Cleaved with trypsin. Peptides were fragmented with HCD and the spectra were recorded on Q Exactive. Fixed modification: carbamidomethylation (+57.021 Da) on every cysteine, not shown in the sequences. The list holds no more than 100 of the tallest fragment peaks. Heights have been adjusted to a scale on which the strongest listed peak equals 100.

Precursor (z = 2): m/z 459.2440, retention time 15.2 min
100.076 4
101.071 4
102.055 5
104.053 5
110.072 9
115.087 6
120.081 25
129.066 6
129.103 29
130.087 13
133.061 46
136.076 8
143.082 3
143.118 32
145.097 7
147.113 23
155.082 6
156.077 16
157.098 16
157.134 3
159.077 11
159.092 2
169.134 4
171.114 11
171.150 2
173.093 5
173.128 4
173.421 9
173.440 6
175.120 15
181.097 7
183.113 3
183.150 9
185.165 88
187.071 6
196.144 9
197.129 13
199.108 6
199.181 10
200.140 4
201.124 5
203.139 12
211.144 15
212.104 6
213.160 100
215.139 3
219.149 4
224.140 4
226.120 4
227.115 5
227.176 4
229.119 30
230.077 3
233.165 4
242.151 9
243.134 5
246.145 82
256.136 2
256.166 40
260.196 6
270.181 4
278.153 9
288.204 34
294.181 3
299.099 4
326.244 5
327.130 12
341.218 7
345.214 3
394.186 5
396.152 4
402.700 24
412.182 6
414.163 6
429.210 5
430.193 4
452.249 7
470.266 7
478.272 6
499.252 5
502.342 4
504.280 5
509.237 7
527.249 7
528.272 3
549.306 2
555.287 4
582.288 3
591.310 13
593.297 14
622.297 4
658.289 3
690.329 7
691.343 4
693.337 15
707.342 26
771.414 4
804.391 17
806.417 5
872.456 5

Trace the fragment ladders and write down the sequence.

The neutral mass is 916.473 Da for the 2+ precursor at m/z 459.2440.

y ions in order from the C-terminus, measured from water plus a proton (19.018):
y1 147.113: +128.095 = K
y2 278.153: +131.040 = M
y4 478.272: +200.119 = possibly L/I + S, or T + V (order not shown)
y5 593.297: +115.025 = D
y6 707.342: +114.045 = N
y7 804.391: +97.049 = P
MH+ - last y ion: 113.09 = L/I

b ions read from the N-terminal end; the starting point is a proton (1.007):
b2 211.144: +210.137 = possibly L/I + P (order not shown)
b(n) 527.249: +316.105 = a stretch of undetermined residues
Gap between the last b ion and the whole peptide (MH+, less water): 372.22 = a stretch of undetermined residues

From b 527.249, y 478.272 and the neutral mass: 87.03 = S
From b 527.249, y 278.153 and the neutral mass: 113.09 = L/I

The spectrum matches LPNDSLMK, whose calculated mass is 916.469 Da. The steps do not tell L from I, so the letters chosen there are not shown by the ladders.

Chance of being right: 99%
Identified fragments:
y1: 147.11
y2: 278.15
y4: 478.27
y5: 593.30
y6: 707.34
y7: 804.39
y7++: 402.70
b2: 211.14
b5: 527.25
y1-H2O: 129.10
y1-NH3: 130.09
y7-NH3++: 394.19
b5-H2O: 509.24
a2: 183.15
a5: 499.25
M immonium: 104.05